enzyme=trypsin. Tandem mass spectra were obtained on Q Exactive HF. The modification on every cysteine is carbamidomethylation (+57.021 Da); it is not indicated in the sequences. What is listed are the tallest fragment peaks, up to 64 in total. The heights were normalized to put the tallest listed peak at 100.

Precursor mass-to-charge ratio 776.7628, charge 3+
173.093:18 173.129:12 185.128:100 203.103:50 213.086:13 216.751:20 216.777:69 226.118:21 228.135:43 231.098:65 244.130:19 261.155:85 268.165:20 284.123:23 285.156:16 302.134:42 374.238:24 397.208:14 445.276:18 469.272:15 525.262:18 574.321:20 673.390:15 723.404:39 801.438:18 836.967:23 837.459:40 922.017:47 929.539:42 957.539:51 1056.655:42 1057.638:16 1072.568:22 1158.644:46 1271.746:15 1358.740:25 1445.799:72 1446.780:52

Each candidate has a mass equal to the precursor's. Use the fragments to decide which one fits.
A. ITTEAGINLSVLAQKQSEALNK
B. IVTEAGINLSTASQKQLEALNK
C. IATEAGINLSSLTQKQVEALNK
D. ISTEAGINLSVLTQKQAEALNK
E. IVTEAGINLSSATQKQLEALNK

IATEAGINLSSLTQKQVEALNK (C). The counts of b and y ions that match are 4 for A, 5 for B, 17 for C, 4 for D and 4 for E.

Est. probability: 0.99
Ion assignments: 173.093 (internal AT), 185.128 (b2), 203.103 (internal TE-CO), 213.086 (internal TE-H2O), 228.135 (internal IN), 231.098 (internal TE), 244.130 (y2-NH3), 261.155 (y2), 268.165 (b3-H2O), 284.123 (internal ATE-H2O), 285.156 (internal GIN), 302.134 (internal ATE), 374.238 (y3), 397.208 (b4-H2O), 445.276 (y4), 525.262 (b6-H2O), 574.321 (y5), 673.390 (y6), 723.404 (y13++), 801.438 (y7), 836.967 (y15++), 922.017 (y17++), 929.539 (y8), 957.539 (y18++), 1072.568 (y20++), 1158.644 (y10), 1271.746 (y11), 1358.740 (y12), 1445.799 (y13)